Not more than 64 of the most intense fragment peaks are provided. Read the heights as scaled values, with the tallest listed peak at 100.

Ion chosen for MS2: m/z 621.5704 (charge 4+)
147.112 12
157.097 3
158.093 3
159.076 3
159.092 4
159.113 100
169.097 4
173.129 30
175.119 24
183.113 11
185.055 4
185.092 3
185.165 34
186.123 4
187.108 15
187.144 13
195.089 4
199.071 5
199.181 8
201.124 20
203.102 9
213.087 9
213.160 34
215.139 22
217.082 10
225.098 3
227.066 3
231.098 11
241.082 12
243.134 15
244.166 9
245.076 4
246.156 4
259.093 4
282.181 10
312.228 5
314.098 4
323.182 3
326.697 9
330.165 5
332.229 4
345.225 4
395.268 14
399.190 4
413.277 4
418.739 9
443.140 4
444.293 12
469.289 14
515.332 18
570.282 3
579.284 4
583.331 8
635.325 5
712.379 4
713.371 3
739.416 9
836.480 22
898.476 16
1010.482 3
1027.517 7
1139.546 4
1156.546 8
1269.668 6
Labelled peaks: b2 213.16; a2 185.17; y8 898.48; b4-H2O 395.27; y4 469.29; y1 147.11; y5 583.33; y10 1156.55; y9 1027.52; b3 312.23; y11++ 635.33; int(TVE) 330.17; y6 712.38; y3 332.23; b4 413.28; y10-NH3 1139.55; int(HGK) 323.18; y9-NH3 1010.48
Rank 1: VLVTVEEDDTILEESVENHGKK
Reliability: 99%
Alternatives: n/a
Modified residues: none | Precursor error: +3.5 ppm | Intensity explained: 27% | From protein: N-acetylneuraminate-9-phosphate synthase (NANS, F6YM24) | Observed mass: 2482.252 Da

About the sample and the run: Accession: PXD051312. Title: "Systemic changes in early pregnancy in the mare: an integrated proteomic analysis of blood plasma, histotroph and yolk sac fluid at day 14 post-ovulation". Taxonomy: Equus caballus. The peptides result from digestion with trypsin. Fragmentation technique: HCD.